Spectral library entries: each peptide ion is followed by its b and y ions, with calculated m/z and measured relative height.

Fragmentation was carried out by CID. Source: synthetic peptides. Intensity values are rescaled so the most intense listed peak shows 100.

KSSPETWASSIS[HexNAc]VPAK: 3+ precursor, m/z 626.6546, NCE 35
200.613(11) b4 2+, 207.639(6) y4 2+, 216.134(1) b2, 218.150(4) y2, 265.134(3) b5 2+
303.166(3) b3, 315.203(100) y3, 352.695(3) y5 2+, 400.219(18) b4, 409.237(10) y6 2+
414.271(86) y4, 444.217(41) b8 2+, 452.753(5) y7 2+, 487.733(26) b9 2+, 496.269(22) y8 2+
529.262(17) b5, 531.249(24) b10 2+, 531.787(17) y9 2+, 587.791(69) b11 2+, 630.309(1) b6
675.351(20) y11 2+, 704.383(17) y5, 732.846(33) b12 2+, 739.872(10) y12 2+, 782.380(8) b13 2+
788.399(46) y13 2+, 816.389(29) b7, 817.467(16) y6, 830.907(9) b14 2+, 831.915(14) y14 2+
866.425(22) b15 2+, 875.431(27) y15 2+, 887.426(29) b8, 974.458(17) b9, 991.531(17) y8
1061.490(6) b10, 1062.568(11) y9, 1174.574(20) b11

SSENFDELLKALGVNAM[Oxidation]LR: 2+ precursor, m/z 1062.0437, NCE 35
418.157(2) b4, 435.238(3) y3, 506.276(6) y4, 544.816(2) y10 2+, 617.801(1) b11 2+
620.318(39) y5, 674.343(2) b12 2+, 680.252(2) b6, 702.854(4) b13 2+, 719.387(15) y6
722.421(2) y13 2+, 776.408(100) y7, 779.935(2) y14 2+, 809.295(5) b7, 844.928(2) b16 2+
853.469(1) y15 2+, 889.492(41) y8, 910.490(6) y16 2+, 922.379(7) b8, 960.530(69) y9
974.988(2) b18 2+, 1018.528(6) y18 2+, 1163.558(25) b10, 1201.708(2) y11, 1234.595(17) b11
1347.679(46) b12, 1404.701(7) b13, 1503.769(23) b14, 1558.862(1) y14, 1617.812(4) b15
1688.849(2) b16, 1835.884(2) b17, 1949.016(3) y17

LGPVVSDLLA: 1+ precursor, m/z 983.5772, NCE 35
466.302(6) b5, 553.334(2) b6, 617.350(2) y6, 668.361(11) b7, 781.445(47) b8
813.472(7) y8, 894.529(100) b9

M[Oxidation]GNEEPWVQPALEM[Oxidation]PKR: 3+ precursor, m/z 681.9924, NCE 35
205.064(2) b2, 319.107(3) b3, 338.676(1) y5 2+, 395.218(1) y6 2+, 400.267(2) y3
430.737(3) y7 2+, 448.150(6) b4, 479.263(23) y8 2+, 543.292(6) y9 2+, 547.302(2) y4
577.192(14) b5, 592.826(5) y10 2+, 674.245(4) b6, 676.345(1) y5, 734.392(100) y12 2+
789.429(8) y6, 798.914(23) y13 2+, 860.466(7) y7, 863.435(24) y14 2+, 920.457(11) y15 2+
948.967(7) y16 2+, 957.519(19) y8, 959.393(7) b8, 1085.577(2) y9, 1087.451(5) b9

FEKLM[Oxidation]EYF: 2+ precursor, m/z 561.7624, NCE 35
166.086(24) y1, 277.118(35) b2, 329.150(24) y2, 333.170(4) b5 2+, 397.691(20) b6 2+
405.213(7) b3, 458.192(7) y3, 479.223(100) b7 2+, 488.228(25) y7 2+, 518.297(14) b4
605.228(7) y4, 665.333(34) b5, 718.312(9) y5, 794.375(52) b6, 846.407(51) y6
957.439(87) b7, 975.449(7) y7

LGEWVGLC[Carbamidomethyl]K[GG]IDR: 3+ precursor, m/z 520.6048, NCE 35
171.113(11) b2, 175.119(8) y1, 290.146(8) y2, 300.155(11) b3, 323.188(5) y4 2+
403.230(45) y3, 459.745(36) y6 2+, 486.235(29) b4, 488.256(67) y7 2+, 537.790(47) y8 2+
579.292(7) b9 2+, 585.303(16) b5, 630.830(54) y9 2+, 635.834(6) b10 2+, 642.325(14) b6
645.368(9) y4, 693.348(7) b11 2+, 695.351(58) y10 2+, 723.862(100) y11 2+, 755.409(8) b7
805.398(11) y5, 915.439(1) b8, 918.483(2) y6, 975.504(9) y7, 1074.572(1) y8

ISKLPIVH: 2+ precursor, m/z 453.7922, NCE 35
156.077(50) y1, 201.123(15) b2, 233.145(11) y4 2+, 255.145(21) y2, 270.181(17) b5 2+
329.218(22) b3, 353.734(100) y6 2+, 368.229(5) y3, 376.257(12) b7 2+, 397.250(89) y7 2+
442.302(63) b4, 465.282(96) y4, 539.355(4) b5, 578.366(75) y5, 652.439(8) b6
706.461(39) y6, 751.508(55) b7, 793.493(19) y7

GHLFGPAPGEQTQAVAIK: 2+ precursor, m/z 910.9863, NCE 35
308.172(26) b3, 331.234(10) y3, 430.302(5) y4, 455.240(20) b4, 494.277(2) y9 2+
501.340(5) y5, 512.262(34) b5, 571.314(8) y11 2+, 609.314(3) b6, 629.398(3) y6
655.359(7) y13 2+, 660.820(1) b13 2+, 680.352(58) b7, 683.870(14) y14 2+, 696.339(5) b14 2+
730.446(8) y7, 745.873(3) b15 2+, 757.404(10) y15 2+, 777.404(3) b8, 781.392(22) b16 2+
813.946(46) y16 2+, 834.426(3) b9, 837.934(40) b17 2+, 858.504(8) y8, 882.476(8) y17 2+
963.468(7) b10, 987.547(4) y9, 1044.568(7) y10, 1091.527(5) b11, 1141.621(100) y11
1192.575(2) b12, 1212.658(5) y12, 1309.711(78) y13, 1320.633(6) b13, 1366.733(76) y14
1391.670(7) b14, 1490.739(21) b15, 1513.801(44) y15, 1561.776(7) b16, 1626.885(8) y16
1674.860(4) b17

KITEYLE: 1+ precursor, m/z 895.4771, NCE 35
343.234(3) b3, 424.208(3) y3, 472.277(10) b4, 553.250(1) y4, 635.340(37) b5
654.298(6) y5, 748.424(100) b6, 767.382(2) y6

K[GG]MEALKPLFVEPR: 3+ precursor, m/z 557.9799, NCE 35
175.119(3) y1, 201.111(3) y3 2+, 272.172(74) y2, 324.179(2) y5 2+, 374.186(18) b2
401.214(8) y3, 408.226(1) b6 2+, 429.248(100) y7 2+, 456.752(10) b7 2+, 493.295(23) y8 2+
500.283(25) y4, 503.228(16) b3, 513.294(22) b8 2+, 549.837(8) y9 2+, 574.265(9) b4
585.356(27) y10 2+, 586.828(15) b9 2+, 636.363(11) b10 2+, 647.351(58) y5, 649.877(70) y11 2+
687.349(70) b5, 700.884(52) b11 2+, 715.397(18) y12 2+, 760.435(12) y6, 815.444(30) b6
857.488(48) y7, 1025.581(1) b8

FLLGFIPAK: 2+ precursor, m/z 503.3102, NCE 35
261.160(53) b2, 315.203(14) y3, 316.692(1) y6 2+, 373.234(4) y7 2+, 374.244(16) b3
428.287(9) y4, 431.265(5) b4, 575.355(7) y5, 578.334(6) b5, 632.377(39) y6
691.418(11) b6, 745.461(100) y7, 859.508(2) b8

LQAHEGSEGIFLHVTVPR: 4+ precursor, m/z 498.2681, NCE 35
225.627(3) b4 2+, 242.150(6) b2, 272.172(2) y2, 354.711(6) y6 2+, 362.175(1) b7 2+
371.240(2) y3, 411.253(4) y7 2+, 426.696(6) b8 2+, 450.246(3) b4, 452.254(2) y12 3+
455.207(3) b9 2+, 472.288(10) y4, 473.905(9) b13 3+, 484.787(16) y8 2+, 541.329(5) y9 2+
559.962(6) y15 3+, 569.840(29) y10 2+, 571.356(12) y5, 579.289(1) b5, 583.641(100) y16 3+
585.283(3) b11 2+, 626.327(27) y17 3+, 634.362(6) y11 2+, 636.310(1) b6, 641.825(1) b12 2+
677.878(3) y12 2+, 706.388(7) y13 2+, 708.415(3) y6, 710.354(2) b13 2+, 723.342(2) b7
770.910(7) y14 2+, 852.385(1) b8, 909.406(2) b9

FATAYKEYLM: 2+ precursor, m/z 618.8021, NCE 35
219.113(8) b2, 263.142(17) y2, 320.160(7) b3, 342.175(7) y5 2+, 391.198(11) b4
406.203(4) b7 2+, 423.707(2) y6 2+, 426.206(11) y3, 459.225(4) y7 2+, 487.735(18) b8 2+
509.749(20) y8 2+, 544.277(58) b9 2+, 545.268(33) y9 2+, 554.261(46) b5, 555.248(27) y4
682.356(7) b6, 683.343(18) y5, 811.398(8) b7, 846.407(41) y6, 917.444(16) y7
974.462(39) b8, 1018.491(33) y8, 1087.546(100) b9, 1089.529(4) y9